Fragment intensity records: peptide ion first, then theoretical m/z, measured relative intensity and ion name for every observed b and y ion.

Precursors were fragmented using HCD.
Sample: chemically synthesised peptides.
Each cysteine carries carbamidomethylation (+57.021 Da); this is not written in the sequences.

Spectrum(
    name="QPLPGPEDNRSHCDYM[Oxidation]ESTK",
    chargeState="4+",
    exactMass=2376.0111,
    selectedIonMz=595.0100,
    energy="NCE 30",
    peaks={147.113: (6, "y1"), 226.119: (1, "b2"), 248.160: (2, "y2"), 335.193: (4, "y3"), 339.203: (2, "b3"), 387.671: (1, "y6²⁺"), 464.235: (3, "y4"), 515.214: (24, "y12³⁺"), 525.199: (5, "y8²⁺"), 611.271: (4, "y5"), 628.921: (18, "y15³⁺"), 637.245: (1, "y10²⁺"), 647.928: (30, "y16³⁺"), 680.279: (100, "y17³⁺"), 681.616: (2, "b17³⁺"), 717.974: (11, "y18³⁺"), 772.317: (7, "y12²⁺"), 774.334: (7, "y6"), 829.830: (6, "y13²⁺"), 889.361: (4, "y7"), 894.352: (3, "y14²⁺"), 942.878: (6, "y15²⁺"), 971.389: (7, "y16²⁺"), 1019.915: (1, "y17²⁺"), 1049.391: (4, "y8")}
)

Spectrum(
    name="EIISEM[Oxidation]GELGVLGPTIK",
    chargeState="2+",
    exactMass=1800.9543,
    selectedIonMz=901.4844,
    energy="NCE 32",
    peaks={147.113: (10, "y1"), 243.134: (95, "b2"), 260.197: (10, "y2"), 356.218: (15, "b3"), 361.245: (3, "y3"), 443.250: (6, "b4"), 458.297: (39, "y4"), 515.319: (100, "y5"), 572.293: (4, "b5"), 615.842: (4, "y12²⁺"), 628.403: (68, "y6"), 680.363: (2, "y13²⁺"), 719.328: (3, "b6"), 723.879: (1, "y14²⁺"), 727.471: (16, "y7"), 776.349: (4, "b7"), 780.421: (3, "y15²⁺"), 784.493: (75, "y8"), 897.577: (46, "y9"), 905.392: (5, "b8"), 1026.619: (12, "y10"), 1075.498: (2, "b10"), 1083.641: (57, "y11"), 1174.566: (1, "b11"), 1230.676: (25, "y12"), 1287.650: (1, "b12"), 1359.719: (12, "y13"), 1446.751: (34, "y14"), 1559.835: (5, "y15")}
)

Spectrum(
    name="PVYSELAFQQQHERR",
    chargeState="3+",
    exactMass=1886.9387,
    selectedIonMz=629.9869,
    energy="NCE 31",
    peaks={175.119: (3, "y1"), 197.128: (16, "b2"), 331.220: (2, "y2"), 360.192: (2, "b3"), 427.223: (1, "y6²⁺"), 447.224: (1, "b4"), 491.252: (1, "y7²⁺"), 564.786: (2, "y8²⁺"), 576.266: (1, "b5"), 600.305: (4, "y9²⁺"), 656.847: (8, "y10²⁺"), 689.350: (1, "b6"), 721.368: (7, "y11²⁺"), 764.884: (24, "y12²⁺"), 846.416: (100, "y13²⁺"), 895.950: (23, "y14²⁺")}
)

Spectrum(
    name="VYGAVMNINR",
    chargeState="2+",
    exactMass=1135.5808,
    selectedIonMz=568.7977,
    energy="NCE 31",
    peaks={175.119: (5, "y1"), 263.139: (19, "b2"), 289.162: (6, "y2"), 320.160: (25, "b3"), 324.168: (1, "y5²⁺"), 373.703: (1, "y6²⁺"), 391.198: (12, "b4"), 402.246: (4, "y3"), 409.221: (1, "y7²⁺"), 437.732: (1, "y8²⁺"), 490.266: (1, "b5"), 516.289: (14, "y4"), 519.263: (2, "y9²⁺"), 621.307: (1, "b6"), 647.329: (42, "y5"), 735.349: (1, "b7"), 746.398: (30, "y6"), 817.435: (11, "y7"), 848.433: (1, "b8"), 874.456: (100, "y8"), 1037.520: (13, "y9")}
)

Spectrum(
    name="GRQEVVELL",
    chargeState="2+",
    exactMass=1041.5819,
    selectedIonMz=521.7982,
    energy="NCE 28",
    peaks={132.102: (24, "y1"), 214.130: (1, "b2"), 236.119: (1, "b4²⁺"), 245.186: (31, "y2"), 285.653: (3, "b5²⁺"), 335.188: (5, "b6²⁺"), 374.229: (2, "y3"), 399.709: (11, "b7²⁺"), 456.251: (4, "b8²⁺"), 471.231: (6, "b4"), 473.297: (1, "y4"), 570.299: (20, "b5"), 669.368: (30, "b6"), 798.410: (100, "b7"), 911.495: (24, "b8")}
)